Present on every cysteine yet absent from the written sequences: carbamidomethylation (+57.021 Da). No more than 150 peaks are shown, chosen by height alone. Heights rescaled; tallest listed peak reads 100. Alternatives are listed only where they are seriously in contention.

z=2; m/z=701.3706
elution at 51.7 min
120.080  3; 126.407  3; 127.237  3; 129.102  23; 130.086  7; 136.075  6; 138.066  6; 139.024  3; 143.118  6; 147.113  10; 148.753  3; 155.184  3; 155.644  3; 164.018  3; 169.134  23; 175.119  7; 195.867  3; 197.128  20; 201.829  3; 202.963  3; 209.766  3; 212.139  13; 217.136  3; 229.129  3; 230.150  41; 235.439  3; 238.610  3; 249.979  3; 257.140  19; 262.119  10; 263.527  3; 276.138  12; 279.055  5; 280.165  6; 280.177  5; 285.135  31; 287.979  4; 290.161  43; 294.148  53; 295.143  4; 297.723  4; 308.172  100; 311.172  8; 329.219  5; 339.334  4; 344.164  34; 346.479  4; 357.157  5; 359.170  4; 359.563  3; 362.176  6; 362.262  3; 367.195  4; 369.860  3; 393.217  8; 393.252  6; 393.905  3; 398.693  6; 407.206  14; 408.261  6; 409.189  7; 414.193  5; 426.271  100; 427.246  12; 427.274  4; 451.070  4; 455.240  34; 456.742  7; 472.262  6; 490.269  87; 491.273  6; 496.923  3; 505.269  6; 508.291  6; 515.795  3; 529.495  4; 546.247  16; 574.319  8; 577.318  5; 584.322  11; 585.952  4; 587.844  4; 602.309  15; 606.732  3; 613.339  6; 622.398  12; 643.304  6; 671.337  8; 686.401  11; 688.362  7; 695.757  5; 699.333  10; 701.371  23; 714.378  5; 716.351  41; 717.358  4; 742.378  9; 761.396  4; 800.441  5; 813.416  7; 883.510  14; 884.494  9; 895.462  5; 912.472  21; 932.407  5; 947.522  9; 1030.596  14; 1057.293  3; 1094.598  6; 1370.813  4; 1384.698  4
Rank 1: GLHFFNPVPVM(+15.99)K
Certainty: 99%
Other candidates: -
Calculated monoisotopic mass: 1400.7275 Da; Mass error: -0.6 ppm; Source protein: Hydroxyacyl-coenzyme A dehydrogenase, mitochondrial (HADH, Q16836); Protein positions: 168-179; Precursor neutral mass: 1400.727 Da
Fragment assignments: immonium F (120.08), y1-H2O (129.10), y1-NH3 (130.09), a2 (143.12), y1 (147.11), internal PV-CO (169.13), internal PV (197.13), y2-CH4SO (230.15), internal HF-CO (257.14), internal FN (262.12), y2-H2O (276.14), a3 (280.18), internal HF (285.14), b3-H2O (290.16), y2 (294.15), internal FF (295.14), b3 (308.17), internal NPV (311.17), y3-CH4SO (329.22), internal PVM(+15.99) (344.16), internal FNP (359.17), y3 (393.22), internal PVPV (393.25), b7-NH3^2 (398.69), b7^2 (407.21), internal FFN (409.19), y4-CH4SO (426.27), a4 (427.25), y4-CH4SO+i (427.27), b4 (455.24), b8^2 (456.74), y4-H2O (472.26), y4 (490.27), y4+i (491.27), b9^2 (505.27), internal HFFN (546.25), b5 (602.31), p^2 (701.37), b6 (716.35), b6+i (717.36), y7 (800.44), y8-CH4SO (883.51), b8 (912.47)

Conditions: Sample source (organism): Homo sapiens. Sample details: clinical group: histologically normal; time: fetal; material: gut; extract: basic reversed-phase peptide fractionation; method: basic reversed-phase fractionation, LTQ Orbitrap Elite; fraction: 03. Ions fragmented via HCD.